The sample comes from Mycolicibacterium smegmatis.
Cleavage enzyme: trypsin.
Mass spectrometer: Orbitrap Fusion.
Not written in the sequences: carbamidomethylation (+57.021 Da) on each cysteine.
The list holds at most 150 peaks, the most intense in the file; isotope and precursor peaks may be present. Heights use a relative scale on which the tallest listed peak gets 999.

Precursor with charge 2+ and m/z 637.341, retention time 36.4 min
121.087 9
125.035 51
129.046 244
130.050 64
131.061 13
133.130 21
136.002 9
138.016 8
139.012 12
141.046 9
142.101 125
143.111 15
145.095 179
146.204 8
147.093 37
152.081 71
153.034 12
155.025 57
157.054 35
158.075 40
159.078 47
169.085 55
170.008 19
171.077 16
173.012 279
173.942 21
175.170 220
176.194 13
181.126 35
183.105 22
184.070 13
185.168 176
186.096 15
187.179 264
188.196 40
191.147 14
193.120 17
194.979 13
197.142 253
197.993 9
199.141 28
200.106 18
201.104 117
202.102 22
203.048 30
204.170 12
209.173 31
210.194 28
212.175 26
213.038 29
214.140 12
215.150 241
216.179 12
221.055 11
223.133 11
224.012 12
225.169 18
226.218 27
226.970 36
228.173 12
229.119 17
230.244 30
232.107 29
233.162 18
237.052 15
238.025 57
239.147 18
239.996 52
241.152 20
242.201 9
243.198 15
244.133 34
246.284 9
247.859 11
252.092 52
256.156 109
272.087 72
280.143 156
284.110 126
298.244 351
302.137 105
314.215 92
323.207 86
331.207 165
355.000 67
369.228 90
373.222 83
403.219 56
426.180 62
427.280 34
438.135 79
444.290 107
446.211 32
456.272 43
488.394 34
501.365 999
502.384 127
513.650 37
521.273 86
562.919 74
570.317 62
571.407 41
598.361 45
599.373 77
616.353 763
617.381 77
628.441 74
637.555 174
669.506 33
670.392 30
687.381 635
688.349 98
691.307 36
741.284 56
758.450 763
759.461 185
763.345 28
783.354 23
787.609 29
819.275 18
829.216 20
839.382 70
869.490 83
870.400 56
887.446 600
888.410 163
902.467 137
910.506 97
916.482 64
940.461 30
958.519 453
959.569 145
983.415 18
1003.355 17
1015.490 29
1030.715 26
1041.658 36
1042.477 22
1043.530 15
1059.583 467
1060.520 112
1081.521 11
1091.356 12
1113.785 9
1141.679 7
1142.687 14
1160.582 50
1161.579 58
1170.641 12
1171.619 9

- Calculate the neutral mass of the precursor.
  A neutral mass of 1272.667 Da follows from (m/z − 1.00728) × 2.

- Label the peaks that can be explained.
  331.207,y3
444.290,y4
616.353,y6
687.381,y7
887.446,y9
958.519,y10
1059.583,y11
1160.582,y12
427.280,y4-NH3
870.400,y9-NH3
940.461,y10-H2O
1042.477,y11-NH3
521.273,y11-H2O^2
1081.521,b12-H2O
302.137,internal TAE
1161.579,y12 13C

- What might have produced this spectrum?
  #1 LTTAEAAN[Deamidated]GIGVR (probable)

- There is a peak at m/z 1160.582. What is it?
  The peak at m/z 1160.582 belongs to y12, i.e. the last 12 residues (TTAEAANGIGVR), charge 1+.